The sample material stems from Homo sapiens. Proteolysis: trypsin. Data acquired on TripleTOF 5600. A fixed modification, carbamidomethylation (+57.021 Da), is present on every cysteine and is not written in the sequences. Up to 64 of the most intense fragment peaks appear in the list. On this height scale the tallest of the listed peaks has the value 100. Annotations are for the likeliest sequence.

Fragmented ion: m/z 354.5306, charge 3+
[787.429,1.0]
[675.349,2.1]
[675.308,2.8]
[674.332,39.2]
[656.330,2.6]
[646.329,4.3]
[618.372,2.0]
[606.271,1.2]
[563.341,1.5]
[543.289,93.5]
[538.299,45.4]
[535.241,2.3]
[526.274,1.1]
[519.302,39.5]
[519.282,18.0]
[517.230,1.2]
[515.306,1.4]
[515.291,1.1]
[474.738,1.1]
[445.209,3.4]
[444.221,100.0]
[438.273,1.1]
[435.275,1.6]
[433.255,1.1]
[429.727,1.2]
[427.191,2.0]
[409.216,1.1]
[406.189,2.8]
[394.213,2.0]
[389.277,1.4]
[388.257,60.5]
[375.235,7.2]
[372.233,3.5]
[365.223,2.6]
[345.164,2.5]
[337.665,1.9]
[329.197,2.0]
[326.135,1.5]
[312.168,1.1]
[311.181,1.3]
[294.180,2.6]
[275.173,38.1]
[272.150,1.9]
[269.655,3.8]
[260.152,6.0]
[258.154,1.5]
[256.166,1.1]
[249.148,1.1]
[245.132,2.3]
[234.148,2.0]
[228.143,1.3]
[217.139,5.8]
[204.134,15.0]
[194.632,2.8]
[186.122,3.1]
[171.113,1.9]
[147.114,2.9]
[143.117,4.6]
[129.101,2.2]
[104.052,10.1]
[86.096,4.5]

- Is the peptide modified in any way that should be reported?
  No modification to report.

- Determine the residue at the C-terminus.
  The residue is lysine (K).

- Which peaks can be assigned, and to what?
  y(1) +K 147.114
y(2) +G 204.134
y(3) +A 275.173
y(4) +I 388.257
y(4)^2 194.632
y(5) +M 519.302
y(5)^2 260.152
y(6) +V 618.372
b(2) +RA 228.143
b(3) +T 329.197
b(4) +D 444.221
b(5) +V 543.289
b(5)^2 272.150
b(6) +M 674.332
b(6)^2 337.665
b(7) +I 787.429
b(7)^2 394.213
b(8)^2 +A 429.727
y(1)-H2O 129.101
y(8)-NH3^2 409.216
b(3)-H2O 311.181
b(3)-NH3 312.168
b(4)-NH3 427.191
b(6)-H2O 656.330
internal MI-CO 217.139
internal MI 245.132
imm. L/I 86.096
imm. M 104.052

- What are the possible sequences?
  * RATDVMIAGK | confident, 99%

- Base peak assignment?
  The ion b(4) accounts for m/z 444.221: the first 4 residues (RATD), charge 1+.